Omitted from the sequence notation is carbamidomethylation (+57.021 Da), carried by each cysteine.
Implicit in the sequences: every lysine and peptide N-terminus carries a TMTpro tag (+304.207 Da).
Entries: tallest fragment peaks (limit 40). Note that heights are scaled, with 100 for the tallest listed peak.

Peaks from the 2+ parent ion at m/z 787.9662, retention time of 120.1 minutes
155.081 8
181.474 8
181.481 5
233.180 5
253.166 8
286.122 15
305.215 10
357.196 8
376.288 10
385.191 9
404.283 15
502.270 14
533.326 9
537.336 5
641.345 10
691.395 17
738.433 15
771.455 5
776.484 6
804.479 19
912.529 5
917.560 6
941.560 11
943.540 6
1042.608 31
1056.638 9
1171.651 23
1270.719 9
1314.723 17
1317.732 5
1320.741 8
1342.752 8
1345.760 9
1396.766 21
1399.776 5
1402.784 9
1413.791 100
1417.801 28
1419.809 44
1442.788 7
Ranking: {"VETGILRPGMVV": "99%"}
Calculated mass: 1573.9186 Da; Explained intensity: 40%; Cleavages seen: 7 of 11; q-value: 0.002; Specificity: one end was not made by the enzyme; Order not fixed by the main ion series: P8-V12
Ion assignments: {"502.270": "y5", "771.455": "y7", "941.560": "y9", "1042.608": "y10", "1171.651": "y11", "404.283": "b1", "533.326": "b2", "691.395": "b4", "804.479": "b5", "917.560": "b6", "537.336": "b7^2+", "641.345": "y6-17", "1056.638": "b7-17", "376.288": "a1", "776.484": "a5", "286.122": "int PGM", "385.191": "int PGMV", "305.215": "tag ion"}

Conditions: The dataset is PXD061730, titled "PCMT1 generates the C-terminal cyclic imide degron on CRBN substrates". Species in the dataset: Homo sapiens and Mus musculus. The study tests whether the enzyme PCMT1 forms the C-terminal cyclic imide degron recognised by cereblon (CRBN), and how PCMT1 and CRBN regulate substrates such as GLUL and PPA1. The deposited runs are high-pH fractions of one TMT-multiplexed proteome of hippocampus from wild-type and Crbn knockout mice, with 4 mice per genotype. Urea lysis, reduction and alkylation, methanol-chloroform precipitation, Lys-C/trypsin digestion, TMTpro 16-plex labelling, high-pH reverse-phase fractionation into 20 pooled fractions, LC-MS/MS on an Orbitrap Eclipse. Recorded for this sample: run type: fraction series; material: hippocampus; tmt channels: wild type and Crbn knockout mice (4 each); fraction: 7. Digestion protease: trypsin. Setup: Orbitrap Eclipse, HCD.